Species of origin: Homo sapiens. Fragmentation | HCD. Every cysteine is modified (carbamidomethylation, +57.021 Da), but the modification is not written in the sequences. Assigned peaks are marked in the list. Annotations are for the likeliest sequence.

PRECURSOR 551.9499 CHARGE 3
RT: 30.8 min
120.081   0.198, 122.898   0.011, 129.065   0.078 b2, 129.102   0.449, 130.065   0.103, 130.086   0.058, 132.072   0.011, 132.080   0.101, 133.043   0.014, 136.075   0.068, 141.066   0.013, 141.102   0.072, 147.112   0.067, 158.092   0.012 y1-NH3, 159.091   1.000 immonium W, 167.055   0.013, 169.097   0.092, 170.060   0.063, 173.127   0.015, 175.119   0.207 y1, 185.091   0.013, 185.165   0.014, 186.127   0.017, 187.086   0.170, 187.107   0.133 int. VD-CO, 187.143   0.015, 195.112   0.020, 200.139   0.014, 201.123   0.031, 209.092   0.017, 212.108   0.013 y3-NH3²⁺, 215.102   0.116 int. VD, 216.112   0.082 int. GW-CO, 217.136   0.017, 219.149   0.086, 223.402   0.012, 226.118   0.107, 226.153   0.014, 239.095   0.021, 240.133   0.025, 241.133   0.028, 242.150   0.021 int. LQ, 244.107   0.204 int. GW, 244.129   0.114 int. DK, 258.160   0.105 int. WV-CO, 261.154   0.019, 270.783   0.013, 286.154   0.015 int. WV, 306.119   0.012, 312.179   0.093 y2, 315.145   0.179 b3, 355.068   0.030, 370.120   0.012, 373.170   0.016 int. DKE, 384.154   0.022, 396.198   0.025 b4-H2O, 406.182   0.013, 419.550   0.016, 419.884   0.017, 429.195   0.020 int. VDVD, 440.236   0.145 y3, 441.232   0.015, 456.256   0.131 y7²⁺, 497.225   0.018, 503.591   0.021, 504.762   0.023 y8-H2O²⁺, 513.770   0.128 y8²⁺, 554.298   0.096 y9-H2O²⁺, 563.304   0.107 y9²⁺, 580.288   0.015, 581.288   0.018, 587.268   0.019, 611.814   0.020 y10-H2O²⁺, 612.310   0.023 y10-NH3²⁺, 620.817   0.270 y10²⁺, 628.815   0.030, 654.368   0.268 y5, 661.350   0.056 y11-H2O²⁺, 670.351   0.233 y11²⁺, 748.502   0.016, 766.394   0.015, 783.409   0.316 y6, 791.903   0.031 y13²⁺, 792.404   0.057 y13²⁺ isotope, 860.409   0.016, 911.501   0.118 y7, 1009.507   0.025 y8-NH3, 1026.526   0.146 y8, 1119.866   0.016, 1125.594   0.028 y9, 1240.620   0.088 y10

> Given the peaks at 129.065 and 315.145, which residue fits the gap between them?
Gap: 186.080 | Match: tryptophan (W) | Residue mass: 186.079

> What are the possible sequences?
1. AGWVDVDKETLQHR	confident

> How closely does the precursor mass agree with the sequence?
Calculation gives m/z 551.9496, hence an error of +0.5 ppm.

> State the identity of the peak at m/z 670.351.
That's y11²⁺ at m/z 670.351, in other words the last 11 residues (VDVDKETLQHR), charge 2+.